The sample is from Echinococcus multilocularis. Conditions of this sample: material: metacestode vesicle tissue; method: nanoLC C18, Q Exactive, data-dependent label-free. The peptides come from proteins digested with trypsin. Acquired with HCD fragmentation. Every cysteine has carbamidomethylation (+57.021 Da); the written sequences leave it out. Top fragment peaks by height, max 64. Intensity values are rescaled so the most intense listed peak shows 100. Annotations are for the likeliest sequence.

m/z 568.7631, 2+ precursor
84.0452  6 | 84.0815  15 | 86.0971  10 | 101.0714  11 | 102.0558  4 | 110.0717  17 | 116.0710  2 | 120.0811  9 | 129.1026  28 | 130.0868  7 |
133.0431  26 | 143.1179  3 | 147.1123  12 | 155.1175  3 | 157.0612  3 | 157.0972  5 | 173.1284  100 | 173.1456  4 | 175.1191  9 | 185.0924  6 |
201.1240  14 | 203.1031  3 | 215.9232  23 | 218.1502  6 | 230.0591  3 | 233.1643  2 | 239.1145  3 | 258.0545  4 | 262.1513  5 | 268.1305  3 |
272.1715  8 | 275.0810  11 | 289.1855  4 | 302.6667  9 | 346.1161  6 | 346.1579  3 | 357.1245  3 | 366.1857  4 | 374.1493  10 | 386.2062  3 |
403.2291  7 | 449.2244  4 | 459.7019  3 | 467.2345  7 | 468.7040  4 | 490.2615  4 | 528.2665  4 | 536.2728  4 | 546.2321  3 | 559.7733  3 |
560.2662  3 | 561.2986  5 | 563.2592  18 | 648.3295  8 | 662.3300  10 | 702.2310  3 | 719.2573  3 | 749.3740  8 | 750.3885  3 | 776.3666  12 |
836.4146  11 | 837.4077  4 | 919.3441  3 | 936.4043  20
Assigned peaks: y(1) 147.1123, y(2) 218.1502, y(3) 289.1855, y(4) 403.2291, y(5) 563.2592, y(6) 662.3300, y(7) 776.3666, y(8) 936.4043, y(8)++ 468.7040, b(2) 201.1240, y(1)-H2O 129.1026, y(1)-NH3 130.0868, y(4)-NH3 386.2062, y(5)-NH3 546.2321, a(2) 173.1284, internal-CNA 346.1161, internal-VCN 374.1493, Imm-K-NH3 84.0815, Imm-C(cam) 133.0431
Candidate peptides:
1. TVCNVCNAAK, probability 99%
Modifications: only the fixed ones
Elemental formula: C44H77N15O16S2
Calculated mass: 1135.5114 Da
Backbone bonds with an ion: 8 of 9
Protein: Zinc finger Ran-binding domain-containing protein 2 (EmuJ_001117200, A0A068YFS0)
Residues: 81-90
Taxon: Echinococcus multilocularis
Precursor neutral mass: 1135.512 Da